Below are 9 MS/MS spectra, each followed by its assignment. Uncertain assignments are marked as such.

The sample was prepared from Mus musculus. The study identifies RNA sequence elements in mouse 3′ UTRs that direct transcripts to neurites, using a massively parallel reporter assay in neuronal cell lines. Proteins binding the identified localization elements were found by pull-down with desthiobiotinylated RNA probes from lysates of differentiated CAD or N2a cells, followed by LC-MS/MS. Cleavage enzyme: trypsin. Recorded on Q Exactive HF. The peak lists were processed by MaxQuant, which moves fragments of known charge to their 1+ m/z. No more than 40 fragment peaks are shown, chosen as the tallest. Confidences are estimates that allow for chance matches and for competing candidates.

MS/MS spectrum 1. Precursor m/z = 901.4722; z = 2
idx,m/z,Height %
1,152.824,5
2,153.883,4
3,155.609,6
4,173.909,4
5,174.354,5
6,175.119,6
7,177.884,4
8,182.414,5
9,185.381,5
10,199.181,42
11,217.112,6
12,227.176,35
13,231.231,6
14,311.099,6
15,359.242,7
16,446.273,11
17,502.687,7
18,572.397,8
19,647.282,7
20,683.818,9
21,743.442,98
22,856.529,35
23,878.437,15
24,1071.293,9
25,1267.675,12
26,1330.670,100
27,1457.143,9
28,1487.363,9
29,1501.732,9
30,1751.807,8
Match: IIASSPDM(+15.99)DLPTVSALR
ID confidence: 0.90
Matched intensity: 68%
Assignments: 1330.67 y12; 743.44 y7; 199.18 a2; 856.53 y8; 227.18 b2; 446.27 y4; 359.24 y3; 175.12 y1

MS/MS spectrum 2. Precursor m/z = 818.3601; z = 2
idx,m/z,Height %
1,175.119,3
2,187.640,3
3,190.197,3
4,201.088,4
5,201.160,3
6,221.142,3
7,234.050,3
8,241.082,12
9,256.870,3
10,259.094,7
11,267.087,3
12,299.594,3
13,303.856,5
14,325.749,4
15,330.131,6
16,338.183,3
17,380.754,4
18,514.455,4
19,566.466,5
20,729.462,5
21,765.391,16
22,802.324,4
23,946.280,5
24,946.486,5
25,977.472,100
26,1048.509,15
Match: EEEEAAPDGAVAEYR
ID confidence: 0.90
Matched intensity: 72%
Assignments: 977.47 y9; 765.39 y7; 1048.51 y10; 241.08 b2-H2O; 259.09 b2; 330.13 internal EEA; 201.09 internal EA; 338.18 y2; 175.12 y1

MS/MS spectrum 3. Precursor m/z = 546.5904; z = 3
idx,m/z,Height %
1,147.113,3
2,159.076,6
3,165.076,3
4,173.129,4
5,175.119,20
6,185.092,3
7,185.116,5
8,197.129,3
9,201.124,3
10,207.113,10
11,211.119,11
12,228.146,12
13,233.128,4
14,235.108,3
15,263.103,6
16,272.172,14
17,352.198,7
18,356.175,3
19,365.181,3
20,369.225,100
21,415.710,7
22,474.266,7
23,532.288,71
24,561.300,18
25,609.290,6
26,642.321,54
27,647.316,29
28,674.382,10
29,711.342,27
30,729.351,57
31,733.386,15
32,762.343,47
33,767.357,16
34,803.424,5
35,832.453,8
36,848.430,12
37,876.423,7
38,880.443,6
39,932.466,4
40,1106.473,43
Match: ARPTTDSFDDYPPR
ID confidence: 0.99
Matched intensity: 80%
Assignments: 369.23 y3; 532.29 y4; 729.35 b7; 642.32 b6; 762.34 y6; 1106.47 b10; 647.32 y5; 711.34 b7-H2O; 175.12 y1; 272.17 y2; 228.15 b2; 848.43 a8; 211.12 b2-NH3; 207.11 internal SF-CO; 876.42 b8; 352.20 y3-NH3; 263.10 internal FD; 185.12 y3^2+; 365.18 b7^2+; 356.18 b7-H2O^2+; 235.11 internal SF

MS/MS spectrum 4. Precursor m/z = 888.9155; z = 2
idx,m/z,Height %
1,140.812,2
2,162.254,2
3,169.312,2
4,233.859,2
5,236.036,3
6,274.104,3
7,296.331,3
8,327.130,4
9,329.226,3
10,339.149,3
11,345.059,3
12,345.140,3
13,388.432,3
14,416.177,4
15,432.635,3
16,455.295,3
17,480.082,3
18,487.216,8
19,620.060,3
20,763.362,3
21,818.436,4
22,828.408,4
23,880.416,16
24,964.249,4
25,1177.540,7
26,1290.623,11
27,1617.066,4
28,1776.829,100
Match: GDTAAALEDDNEGDKKK
ID confidence: 0.90
Matched intensity: 67%
Assignments: 1776.83 precursor; 1290.62 y11; 487.22 b6; 1177.54 y10; 818.44 y7; 416.18 b5; 327.13 b4-H2O; 274.10 b3; 345.14 b4

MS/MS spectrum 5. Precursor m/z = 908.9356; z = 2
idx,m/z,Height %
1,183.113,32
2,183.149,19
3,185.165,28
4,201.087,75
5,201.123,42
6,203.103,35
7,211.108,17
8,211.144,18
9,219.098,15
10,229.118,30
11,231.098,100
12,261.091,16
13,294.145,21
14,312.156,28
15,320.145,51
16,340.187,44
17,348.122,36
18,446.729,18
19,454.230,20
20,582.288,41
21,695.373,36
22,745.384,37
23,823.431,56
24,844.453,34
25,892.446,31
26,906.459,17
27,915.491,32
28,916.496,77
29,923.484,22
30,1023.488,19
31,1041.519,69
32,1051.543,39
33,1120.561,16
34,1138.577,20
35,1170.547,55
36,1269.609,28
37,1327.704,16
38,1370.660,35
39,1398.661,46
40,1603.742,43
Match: EVPLENQLQSMEVTEA
ID confidence: 0.99
Matched intensity: 45%
Assignments: 201.09 y2-H2O; 320.15 y3; 1398.66 b12; 340.19 internal PLE; 201.12 a2; 582.29 internal PLENQ; 1051.54 b9; 695.37 internal PLENQL; 348.12 internal SME; 1370.66 a12; 229.12 b2; 1269.61 b11; 923.48 b8; 1138.58 b10; 454.23 internal PLEN; 211.11 b2-H2O; 906.46 b8-NH3; 1120.56 b10-H2O; 219.10 y2

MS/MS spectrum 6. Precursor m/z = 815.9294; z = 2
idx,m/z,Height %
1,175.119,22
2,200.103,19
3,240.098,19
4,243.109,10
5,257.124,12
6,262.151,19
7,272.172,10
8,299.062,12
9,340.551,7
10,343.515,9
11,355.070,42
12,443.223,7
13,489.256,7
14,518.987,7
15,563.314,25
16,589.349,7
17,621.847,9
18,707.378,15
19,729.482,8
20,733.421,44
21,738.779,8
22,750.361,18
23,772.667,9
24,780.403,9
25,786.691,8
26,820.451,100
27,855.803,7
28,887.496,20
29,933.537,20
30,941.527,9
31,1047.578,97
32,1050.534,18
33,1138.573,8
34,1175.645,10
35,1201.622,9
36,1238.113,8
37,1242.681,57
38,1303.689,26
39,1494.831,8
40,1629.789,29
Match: AQQQQNLSGLSTLSR
ID confidence: 0.99
Matched intensity: 57%
Assignments: 820.45 y8; 1047.58 y10; 733.42 y7; 1303.69 y12; 563.31 y5; 175.12 y1; 933.54 y9; 262.15 y2; 200.10 b2; 1050.53 b10-H2O; 707.38 y13-H2O^2+; 257.12 internal QQ; 1175.65 y11; 243.11 internal QN; 780.40 y14^2+; 443.22 internal QNLS

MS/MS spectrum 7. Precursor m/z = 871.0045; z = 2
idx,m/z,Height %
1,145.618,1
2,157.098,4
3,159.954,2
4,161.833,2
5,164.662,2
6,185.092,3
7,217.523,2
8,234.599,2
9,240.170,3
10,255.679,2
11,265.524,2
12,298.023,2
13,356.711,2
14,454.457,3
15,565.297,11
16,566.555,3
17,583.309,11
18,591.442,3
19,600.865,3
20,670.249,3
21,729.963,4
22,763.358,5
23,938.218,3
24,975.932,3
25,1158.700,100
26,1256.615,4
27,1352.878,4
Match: no confident match

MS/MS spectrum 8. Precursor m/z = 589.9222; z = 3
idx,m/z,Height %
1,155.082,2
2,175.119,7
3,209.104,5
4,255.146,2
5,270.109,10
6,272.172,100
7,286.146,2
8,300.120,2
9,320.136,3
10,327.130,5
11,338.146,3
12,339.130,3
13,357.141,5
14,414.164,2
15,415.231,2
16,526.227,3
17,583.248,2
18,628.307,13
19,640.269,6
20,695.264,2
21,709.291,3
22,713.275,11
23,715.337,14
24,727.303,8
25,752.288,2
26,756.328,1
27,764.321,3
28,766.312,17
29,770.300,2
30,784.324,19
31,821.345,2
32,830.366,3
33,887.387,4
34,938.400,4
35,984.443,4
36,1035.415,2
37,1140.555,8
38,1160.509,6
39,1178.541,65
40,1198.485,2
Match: HAETSGGSGPGDSGPSDPR
ID confidence: 0.99
Matched intensity: 70%
Assignments: 272.17 y2; 784.32 b9; 766.31 b9-H2O; 715.34 y7; 628.31 y6; 270.11 internal PGD; 727.30 b8; 175.12 y1; 640.27 b7; 209.10 b2; 327.13 internal GPGD; 357.14 internal PGDS; 938.40 b11; 887.39 y9; 984.44 y10; 526.23 b5; 830.37 y8; 709.29 b8-H2O; 320.14 b3-H2O; 338.15 b3; 286.15 y5^2+; 414.16 internal PGDSG; 155.08 internal GP; 300.12 internal PSD; 1035.42 b12-H2O; 255.15 y2-NH3; 583.25 b6; 756.33 a9

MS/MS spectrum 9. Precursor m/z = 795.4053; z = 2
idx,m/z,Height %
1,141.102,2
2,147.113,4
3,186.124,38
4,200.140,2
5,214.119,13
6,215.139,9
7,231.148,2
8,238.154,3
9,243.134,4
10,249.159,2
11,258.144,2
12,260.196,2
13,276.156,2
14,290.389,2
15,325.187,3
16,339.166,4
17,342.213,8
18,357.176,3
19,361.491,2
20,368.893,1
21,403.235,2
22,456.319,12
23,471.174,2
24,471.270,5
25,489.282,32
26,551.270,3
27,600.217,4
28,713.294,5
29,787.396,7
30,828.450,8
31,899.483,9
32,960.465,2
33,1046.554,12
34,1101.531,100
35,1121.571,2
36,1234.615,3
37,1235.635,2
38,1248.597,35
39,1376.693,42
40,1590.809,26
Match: NVKFPEEDEILEK
ID confidence: 0.90
Matched intensity: 74%
Assignments: 1101.53 y9; 1376.69 y11; 186.12 a2; 1248.60 y10; 489.28 b4; 214.12 b2; 215.14 internal EI-CO; 342.21 b3; 713.29 internal PEEDEI; 471.27 b4-H2O; 243.13 internal EI; 147.11 y1; 600.22 internal PEEDE; 325.19 b3-NH3; 551.27 y9^2+; 258.14 y2-H2O; 276.16 y2; 471.17 internal PEED